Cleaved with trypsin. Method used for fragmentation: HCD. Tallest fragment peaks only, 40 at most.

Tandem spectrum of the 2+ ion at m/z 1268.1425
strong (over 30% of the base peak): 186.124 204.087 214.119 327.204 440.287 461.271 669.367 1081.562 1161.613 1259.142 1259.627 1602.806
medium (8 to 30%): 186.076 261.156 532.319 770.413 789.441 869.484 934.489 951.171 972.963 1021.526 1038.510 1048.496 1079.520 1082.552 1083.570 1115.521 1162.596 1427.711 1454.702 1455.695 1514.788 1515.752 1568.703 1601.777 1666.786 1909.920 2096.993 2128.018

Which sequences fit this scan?
1. NVIIWGNHSGTQFPDVTHATVNK - firm

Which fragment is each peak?
186.124 = a2 | 214.119 = b2 | 261.156 = y2 | 327.204 = b3 | 440.287 = b4 | 461.271 = y4 | 532.319 = y5 | 669.367 = y6 | 770.413 = y7 | 869.484 = y8 | 934.489 = b8 | 1021.526 = b9 | 1048.496 = y19++ | 1079.520 = b20-H2O++ | 1081.562 = y10 | 1259.142 = p-H2O++ | 1259.627 = p-NH3++ | 1454.702 = b13 | 1455.695 = b13 iso1 | 1514.788 = y14 | 1601.777 = y15 | 1666.786 = b15 | 1909.920 = y18

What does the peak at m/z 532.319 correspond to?
Peak m/z 532.319 -> y5: the last 5 residues (ATVNK), charge 1+.

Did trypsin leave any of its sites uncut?
The peptide contains none.